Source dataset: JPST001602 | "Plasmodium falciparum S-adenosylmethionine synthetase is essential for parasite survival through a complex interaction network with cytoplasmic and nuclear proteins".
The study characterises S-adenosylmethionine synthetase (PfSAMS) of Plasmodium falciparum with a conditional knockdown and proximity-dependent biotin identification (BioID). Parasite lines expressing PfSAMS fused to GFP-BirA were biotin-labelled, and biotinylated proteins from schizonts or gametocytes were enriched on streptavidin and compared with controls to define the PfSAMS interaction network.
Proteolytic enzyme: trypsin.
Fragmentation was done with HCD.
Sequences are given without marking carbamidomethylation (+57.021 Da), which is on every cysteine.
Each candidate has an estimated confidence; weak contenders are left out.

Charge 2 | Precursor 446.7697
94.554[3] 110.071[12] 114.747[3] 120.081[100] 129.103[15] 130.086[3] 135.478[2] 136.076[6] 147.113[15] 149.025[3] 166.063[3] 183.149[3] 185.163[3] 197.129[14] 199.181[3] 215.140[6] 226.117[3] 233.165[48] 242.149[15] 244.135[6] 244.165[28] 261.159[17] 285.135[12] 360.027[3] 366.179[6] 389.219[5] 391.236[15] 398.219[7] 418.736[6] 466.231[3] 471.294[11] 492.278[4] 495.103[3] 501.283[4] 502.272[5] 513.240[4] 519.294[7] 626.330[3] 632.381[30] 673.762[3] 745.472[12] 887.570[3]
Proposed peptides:
1. FLIQFPK 99%
Chemical formula: C46H69N9O9
Theoretical neutral mass: 891.5218 Da
Matched intensity: 70%
Cleavages seen: 6 of 6
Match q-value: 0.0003
Order not shown by the fragments: none
Marked peaks: 120.081 [imm(F)], 233.165 [a2], 632.381 [y5], 244.165 [y2], 261.159 [b2], 391.236 [y3], 242.149 [internal-IQ], 129.103 [y1-H2O], 147.113 [y1], 745.472 [y6], 519.294 [y4], 502.272 [y4-NH3], 389.219 [internal-IQF], 501.283 [y4-H2O], 130.086 [y1-NH3]